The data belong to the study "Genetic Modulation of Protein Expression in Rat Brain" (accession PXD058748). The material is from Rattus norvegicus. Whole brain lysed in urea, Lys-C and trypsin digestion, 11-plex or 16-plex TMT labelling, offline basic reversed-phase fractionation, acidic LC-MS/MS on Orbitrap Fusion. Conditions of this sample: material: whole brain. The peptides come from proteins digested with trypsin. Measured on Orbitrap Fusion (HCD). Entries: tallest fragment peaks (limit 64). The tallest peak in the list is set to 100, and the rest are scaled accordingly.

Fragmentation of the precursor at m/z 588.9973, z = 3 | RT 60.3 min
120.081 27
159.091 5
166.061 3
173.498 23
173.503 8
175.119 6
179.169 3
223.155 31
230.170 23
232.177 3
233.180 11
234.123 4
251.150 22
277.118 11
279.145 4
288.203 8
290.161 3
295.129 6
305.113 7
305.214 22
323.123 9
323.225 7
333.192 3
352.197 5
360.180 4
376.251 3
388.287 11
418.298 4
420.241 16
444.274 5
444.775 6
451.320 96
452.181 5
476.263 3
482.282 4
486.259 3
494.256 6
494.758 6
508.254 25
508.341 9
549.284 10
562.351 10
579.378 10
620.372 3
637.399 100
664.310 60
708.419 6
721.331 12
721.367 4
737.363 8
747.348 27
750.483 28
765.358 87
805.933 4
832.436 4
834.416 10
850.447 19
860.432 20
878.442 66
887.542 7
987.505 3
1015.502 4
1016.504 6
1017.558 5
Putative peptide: [TMTpro]-DEDTIHIWK[TMTpro]
Chance of being right: 0.99
PTMs: a TMTpro tag on the N-terminus and a TMTpro tag on K9
Elemental formula: C68[13C]14H127N15[15N]4O23
Bond coverage: 8 of 8
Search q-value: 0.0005
Source protein: Plexin-B2 (Plxnb2, A6K7K6)
Protein's organism: Rattus norvegicus
Observed mass: 1763.970 Da
What each peak is:
637.399 y2
451.320 y1
765.358 b4
878.442 b5
664.310 b3
223.155 internal IH-CO
750.483 y3
747.348 b4-H2O
508.254 b6^2
251.150 internal IH
305.214 tag ion
860.432 b5-H2O
850.447 a5
420.241 b1
549.284 b2
737.363 a4
887.542 y4
159.091 imm. W
352.197 internal TIH
444.274 y4^2
1015.502 b6
620.372 y2-NH3
987.505 a6